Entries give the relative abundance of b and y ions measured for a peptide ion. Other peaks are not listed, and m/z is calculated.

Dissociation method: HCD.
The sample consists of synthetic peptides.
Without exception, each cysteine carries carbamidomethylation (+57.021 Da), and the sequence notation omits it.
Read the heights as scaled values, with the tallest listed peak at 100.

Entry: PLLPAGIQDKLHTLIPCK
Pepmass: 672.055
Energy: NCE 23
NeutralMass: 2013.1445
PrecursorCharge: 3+
mass,Relative,label
147.113,2,y1
211.144,35,b2
324.228,36,b3
404.196,12,y3
434.739,1,y7++
491.281,1,y8++
492.318,1,b5
517.280,1,y4
555.329,3,y9++
642.377,3,b12++
692.901,1,b13++
731.412,3,y6
749.443,1,b14++
761.924,3,y13++
797.443,2,y14++
805.985,6,b15++
845.969,100,y15++
902.511,24,y16++
959.053,5,y17++

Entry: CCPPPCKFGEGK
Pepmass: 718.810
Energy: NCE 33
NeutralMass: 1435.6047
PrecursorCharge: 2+
mass,Relative,label
147.113,10,y1
204.134,10,y2
321.069,44,b2
390.198,4,y4
418.121,11,b3
461.726,15,y8++
510.253,58,y9++
537.267,5,y5
558.779,94,y10++
638.794,5,y11++
665.362,6,y6
825.392,4,y7
922.445,40,y8
1019.498,59,y9
1116.551,100,y10

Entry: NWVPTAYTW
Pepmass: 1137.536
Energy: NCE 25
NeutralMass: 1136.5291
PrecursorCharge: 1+
mass,Relative,label
205.097,1,y1
301.130,12,b2
306.145,2,y2
400.198,20,b3
469.208,2,y3
497.251,1,b4
540.245,1,y4
598.298,1,b5
669.336,7,b6
738.346,100,y6
832.399,10,b7
837.414,10,y7
933.446,4,b8
1023.493,1,y8

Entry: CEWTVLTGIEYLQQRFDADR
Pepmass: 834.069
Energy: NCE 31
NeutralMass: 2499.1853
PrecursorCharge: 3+
mass,Relative,label
175.119,19,y1
290.081,50,b2
361.183,12,y3
476.160,18,b3
577.208,9,b4
656.326,5,y10++
720.847,6,y11++
777.389,9,y12++
805.900,39,y13++
856.424,61,y14++
912.966,100,y15++
962.500,55,y16++
1013.024,67,y17++
1106.063,58,y18++

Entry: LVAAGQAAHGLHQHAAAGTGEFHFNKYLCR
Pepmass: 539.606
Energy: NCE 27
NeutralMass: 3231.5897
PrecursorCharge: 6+
mass,Relative,label
175.119,5,y1
213.160,100,b2
284.197,14,b3
306.152,4,y4++
335.150,4,y2
355.234,2,b4
379.859,4,y8+++
428.882,10,y9+++
448.234,14,y3
490.903,5,y11+++
500.755,9,y7++
524.586,7,y12+++
543.593,3,y13+++
567.272,6,y14+++
569.285,15,y8++
611.297,13,y4
642.819,24,y9++
650.329,4,b21+++
660.316,16,y17+++
707.340,5,y10++
735.851,17,y11++
748.689,5,y19+++
786.375,7,y12++
786.383,7,y20+++
805.391,15,y21+++
814.886,18,y13++
850.404,22,y14++
851.077,9,y22+++
853.435,6,y6
874.756,5,y23+++
874.774,5,b26+++
885.923,22,y15++
898.435,8,y24+++
921.441,14,y16++
989.971,5,y17++
1000.503,6,y7

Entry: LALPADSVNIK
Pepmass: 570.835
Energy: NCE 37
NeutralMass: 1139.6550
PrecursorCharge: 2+
mass,Relative,label
147.113,15,y1
185.128,100,b2
260.197,9,y2
298.213,5,b3
338.187,1,y6++
374.240,30,y3
422.232,54,y8++
473.308,6,y4
478.774,2,y9++
560.340,17,y5
675.367,26,y6
746.404,33,y7
843.457,58,y8
956.541,4,y9
1027.578,2,y10

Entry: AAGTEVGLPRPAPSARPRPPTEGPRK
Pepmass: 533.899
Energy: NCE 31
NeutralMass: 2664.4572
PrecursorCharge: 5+
mass,Relative,label
143.081,100,b2
147.113,10,y1
200.103,12,b3
301.151,11,b4
457.288,7,y4
645.873,11,y11++

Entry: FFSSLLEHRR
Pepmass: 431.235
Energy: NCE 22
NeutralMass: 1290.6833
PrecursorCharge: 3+
mass,Relative,label
175.119,1,y1
234.643,1,y3++
295.144,6,b2
299.164,1,y4++
331.220,1,y2
355.706,1,y5++
382.176,1,b3
412.248,1,y6++
455.764,5,y7++
468.279,1,y3
499.281,100,y8++
572.815,30,y9++
582.292,1,b5
597.322,1,y4

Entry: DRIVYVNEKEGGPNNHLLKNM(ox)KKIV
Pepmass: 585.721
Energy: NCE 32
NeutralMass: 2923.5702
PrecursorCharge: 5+
mass,Relative,label
118.086,65,y1
212.137,4,y5+++
231.170,22,y2
272.135,12,b2
317.701,2,y5++
324.179,6,b5++
359.265,11,y3
373.713,3,b6++
374.723,6,y6++
385.219,17,b3
413.925,12,y10+++
416.219,6,b10+++
430.735,2,b7++
438.770,6,y7++
451.939,3,y11+++
484.288,76,b4
487.360,7,y4
522.305,93,y13+++
541.312,9,y14+++
551.854,24,y9++
559.304,14,b9++
560.319,14,y15+++
603.333,10,y16+++
608.299,13,b16+++
620.384,12,y10++
623.825,17,b10++
646.031,15,y17+++
647.351,100,b5
652.336,9,b11++
677.405,6,y11++
680.846,7,b12++
689.046,6,y18+++
726.387,8,b19+++
727.060,6,y19+++
729.373,11,b13++
746.420,47,b6
748.439,10,y6
786.394,14,b14++
814.437,6,y21+++
839.975,5,y15++
843.416,15,b15++
847.460,20,y22+++
860.462,23,b7
904.496,5,y16++
989.505,18,b8

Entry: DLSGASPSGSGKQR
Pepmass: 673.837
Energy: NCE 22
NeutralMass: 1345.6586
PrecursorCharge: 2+
mass,Relative,label
229.118,9,b2
316.150,9,b3
408.720,9,y8++
444.209,25,b5
452.236,23,y9++
516.265,22,y11++
531.241,24,b6
559.781,82,y12++
616.323,22,y13++
816.432,100,y8
903.464,55,y9
1031.523,11,y11
1118.555,12,y12

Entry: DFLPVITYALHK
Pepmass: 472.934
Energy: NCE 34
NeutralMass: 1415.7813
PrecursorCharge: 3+
mass,Relative,label
147.113,54,y1
263.103,34,b2
284.172,27,y2
468.293,10,y4
473.239,100,b4
521.308,37,y9++
631.356,20,y5
732.404,33,y6
845.488,43,y7
944.556,13,y8

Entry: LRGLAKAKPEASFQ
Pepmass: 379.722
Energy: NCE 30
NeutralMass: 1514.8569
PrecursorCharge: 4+
mass,Relative,label
147.076,22,y1
256.171,1,b5++
270.192,6,b2
320.219,3,b6++
327.214,3,b3
355.557,2,b10+++
355.737,9,b7++
379.236,9,b11+++
408.247,18,b12+++
419.785,14,b8++
440.298,13,b4
457.270,2,b13+++
468.311,4,b9++
511.335,30,b5
532.832,16,b10++
568.351,24,b11++
611.867,100,b12++
639.430,10,b6
685.401,5,b13++
710.467,6,b7
838.562,12,b8
1064.657,1,b10